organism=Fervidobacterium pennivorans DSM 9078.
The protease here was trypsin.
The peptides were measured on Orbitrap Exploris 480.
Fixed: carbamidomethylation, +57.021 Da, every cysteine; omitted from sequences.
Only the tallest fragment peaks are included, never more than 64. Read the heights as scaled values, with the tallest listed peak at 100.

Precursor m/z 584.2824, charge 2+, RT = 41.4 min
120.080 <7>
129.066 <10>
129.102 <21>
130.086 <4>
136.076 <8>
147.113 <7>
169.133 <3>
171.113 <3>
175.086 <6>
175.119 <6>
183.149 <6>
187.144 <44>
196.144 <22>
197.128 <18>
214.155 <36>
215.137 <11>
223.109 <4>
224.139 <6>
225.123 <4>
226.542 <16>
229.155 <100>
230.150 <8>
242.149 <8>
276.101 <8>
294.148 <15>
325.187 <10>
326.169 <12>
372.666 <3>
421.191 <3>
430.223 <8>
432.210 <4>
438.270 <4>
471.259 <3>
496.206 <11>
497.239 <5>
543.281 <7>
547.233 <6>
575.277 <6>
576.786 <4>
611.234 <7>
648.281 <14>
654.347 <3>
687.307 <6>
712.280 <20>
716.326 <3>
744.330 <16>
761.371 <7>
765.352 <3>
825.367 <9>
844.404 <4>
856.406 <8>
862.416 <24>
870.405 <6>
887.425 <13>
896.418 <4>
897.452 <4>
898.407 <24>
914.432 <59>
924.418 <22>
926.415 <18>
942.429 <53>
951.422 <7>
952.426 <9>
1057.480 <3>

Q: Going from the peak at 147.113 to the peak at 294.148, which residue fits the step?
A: That is a gap of 147.035, so it matches methionine (M) with oxidation (residue mass 147.035).

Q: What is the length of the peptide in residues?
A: 10 amino acid residues.

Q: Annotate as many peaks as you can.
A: y1 +K = 147.11 | y2 +M(+15.99) = 294.15 | y4 +SD = 496.21 | y5 +D = 611.23 | y6 +T = 712.28 | y7 +L = 825.37 | y8 +T = 926.42 | b2 +QI = 242.15 | y1-H2O = 129.10 | y1-NH3 = 130.09 | y2-CH4SO = 230.15 | y4-CH4SO = 432.21 | y5-CH4SO = 547.23 | y6-CH4SO = 648.28 | y7-CH4SO = 761.37 | y8-CH4SO = 862.42 | b2-H2O = 224.14 | b2-NH3 = 225.12 | b3-H2O = 325.19 | b3-NH3 = 326.17 | b4-H2O = 438.27 | b6-H2O = 654.35 | b8-H2O = 856.41 | a2 = 214.16 | precursor-H2O 2+ = 575.28

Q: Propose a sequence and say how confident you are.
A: QITLTDSDM(+15.99)K
Confidence: 0.99